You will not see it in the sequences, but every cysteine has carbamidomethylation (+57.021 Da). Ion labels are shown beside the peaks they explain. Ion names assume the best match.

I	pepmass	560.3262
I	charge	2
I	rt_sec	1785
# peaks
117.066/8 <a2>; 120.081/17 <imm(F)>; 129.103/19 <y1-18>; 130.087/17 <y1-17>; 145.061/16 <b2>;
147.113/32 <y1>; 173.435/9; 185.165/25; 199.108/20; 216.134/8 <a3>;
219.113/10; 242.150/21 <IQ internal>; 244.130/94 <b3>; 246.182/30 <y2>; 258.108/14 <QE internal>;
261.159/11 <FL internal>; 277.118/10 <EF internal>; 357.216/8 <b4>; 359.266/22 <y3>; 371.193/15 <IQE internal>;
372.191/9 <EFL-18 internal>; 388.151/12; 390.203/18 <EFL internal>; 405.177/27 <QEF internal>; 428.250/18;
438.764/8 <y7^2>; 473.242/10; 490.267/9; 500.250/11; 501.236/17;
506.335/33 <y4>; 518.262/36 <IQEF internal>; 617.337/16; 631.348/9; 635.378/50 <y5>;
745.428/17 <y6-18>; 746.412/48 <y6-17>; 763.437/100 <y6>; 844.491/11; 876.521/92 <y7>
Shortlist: {"SGVIQEFLVK": "very high"}
Mods: none
Chemical formula: C52H86N12O15
Error: +3.8 ppm
Bonds covered: 8 of 9
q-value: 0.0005
Precursor neutral mass: 1118.638 Da

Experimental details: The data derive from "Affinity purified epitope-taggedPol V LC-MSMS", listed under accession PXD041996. Sample organism: Arabidopsis thaliana. Conditions of this sample: strain: T87 cell line; material: cultured cells; genotype: stably expressing 3xFLAG-10xHis-NRPE1 and GFP; extract: anti-FLAG affinity purified Pol V complex; medium: JPL3 medium. Enzyme used for proteolysis: trypsin. MS/MS on Q Exactive, fragmentation by HCD.